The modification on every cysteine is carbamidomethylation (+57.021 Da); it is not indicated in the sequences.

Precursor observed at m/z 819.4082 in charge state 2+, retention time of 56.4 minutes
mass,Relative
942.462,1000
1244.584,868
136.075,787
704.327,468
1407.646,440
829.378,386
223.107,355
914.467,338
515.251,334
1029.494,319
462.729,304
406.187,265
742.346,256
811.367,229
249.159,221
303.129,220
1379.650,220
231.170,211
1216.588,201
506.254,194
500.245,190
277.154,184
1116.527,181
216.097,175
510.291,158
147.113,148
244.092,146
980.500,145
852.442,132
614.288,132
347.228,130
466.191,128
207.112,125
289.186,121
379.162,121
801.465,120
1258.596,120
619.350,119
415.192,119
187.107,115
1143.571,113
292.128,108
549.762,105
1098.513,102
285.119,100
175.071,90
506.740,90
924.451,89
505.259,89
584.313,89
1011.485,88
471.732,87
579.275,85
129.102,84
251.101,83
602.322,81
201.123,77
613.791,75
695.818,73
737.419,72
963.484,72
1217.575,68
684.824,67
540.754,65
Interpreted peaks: {"942.462": "b8", "1244.584": "b11", "136.075": "immonium Y", "704.327": "b12++", "1407.646": "b12", "829.378": "b7", "914.467": "a8", "515.251": "b9++", "1029.494": "b9", "462.729": "b8-H2O++", "406.187": "b7-H2O++", "742.346": "b6", "811.367": "b7-H2O", "249.159": "internal YL-CO", "303.129": "internal SSQ", "1379.650": "a12", "231.170": "y2", "1216.588": "a11", "500.245": "b4", "277.154": "internal YL", "1116.527": "b10", "216.097": "internal QS", "614.288": "b5", "466.191": "internal SSQY", "379.162": "internal SQY", "415.192": "b7++", "292.128": "internal QY", "549.762": "b10-H2O++", "1098.513": "b10-H2O", "285.119": "internal SSQ-H2O", "175.071": "internal SS", "506.740": "b9-NH3++", "924.451": "b8-H2O", "1011.485": "b9-H2O", "471.732": "b8++", "201.123": "internal SI", "613.791": "b11-H2O++", "695.818": "b12-NH3++"}
Proposed peptides:
- RVEDNQSISSQYLV - 99%
Elemental formula: C69H112N20O26
Calculated monoisotopic mass: 1636.8057 Da
Error: -2.3 ppm
Intensity explained: 75%
Bonds covered: 9 of 13
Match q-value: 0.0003
Order taken from the database: R1-D4, L13-V14

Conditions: The sample originates from Segatella baroniae B14. Proteolysis: trypsin. Which instrument and fragmentation? Q Exactive HF and HCD.